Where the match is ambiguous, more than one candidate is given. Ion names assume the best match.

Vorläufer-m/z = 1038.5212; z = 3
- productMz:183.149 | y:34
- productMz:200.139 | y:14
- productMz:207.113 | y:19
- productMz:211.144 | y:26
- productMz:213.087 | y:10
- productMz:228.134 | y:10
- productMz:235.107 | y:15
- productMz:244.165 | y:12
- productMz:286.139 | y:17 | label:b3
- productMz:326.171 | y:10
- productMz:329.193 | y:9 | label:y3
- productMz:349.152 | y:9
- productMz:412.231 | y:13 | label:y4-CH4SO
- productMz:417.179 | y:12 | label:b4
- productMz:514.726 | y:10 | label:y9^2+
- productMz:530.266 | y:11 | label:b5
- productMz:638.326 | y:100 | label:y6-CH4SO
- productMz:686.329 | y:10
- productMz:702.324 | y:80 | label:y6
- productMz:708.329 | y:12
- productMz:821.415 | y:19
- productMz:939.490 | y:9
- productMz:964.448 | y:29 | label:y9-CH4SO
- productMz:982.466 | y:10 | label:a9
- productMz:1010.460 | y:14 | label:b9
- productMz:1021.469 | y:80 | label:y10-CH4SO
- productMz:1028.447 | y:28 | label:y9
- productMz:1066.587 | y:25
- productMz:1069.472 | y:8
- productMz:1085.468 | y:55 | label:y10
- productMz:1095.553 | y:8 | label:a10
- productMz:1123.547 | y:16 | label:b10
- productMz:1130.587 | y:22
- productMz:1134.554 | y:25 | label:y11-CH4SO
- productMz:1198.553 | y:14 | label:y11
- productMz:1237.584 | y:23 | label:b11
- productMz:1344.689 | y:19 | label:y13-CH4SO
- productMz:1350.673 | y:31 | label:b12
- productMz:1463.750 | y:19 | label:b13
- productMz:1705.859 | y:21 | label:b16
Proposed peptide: GDIMLIDDHINLLGANPLIGPNDPEM[+15.9949]GPR
Confidence in the match: 0.99
Modifications: oxidation on M26 | Calculated monoisotopic mass: 3112.5322 Da | Precursor mass error: +3.1 ppm | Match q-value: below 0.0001 | From protein: Purine nucleoside phosphorylase (deoD, Q8KBH2) | Position in protein: 125-153 | Neutral mass: 3112.542 Da

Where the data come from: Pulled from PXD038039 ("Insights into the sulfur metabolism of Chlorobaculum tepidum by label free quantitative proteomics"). The analysed material came from Chlorobaculum tepidum TLS. Sample details: material: whole cell lysate; time: 40 hours post incubation. enzyme=trypsin. Fragmented using HCD.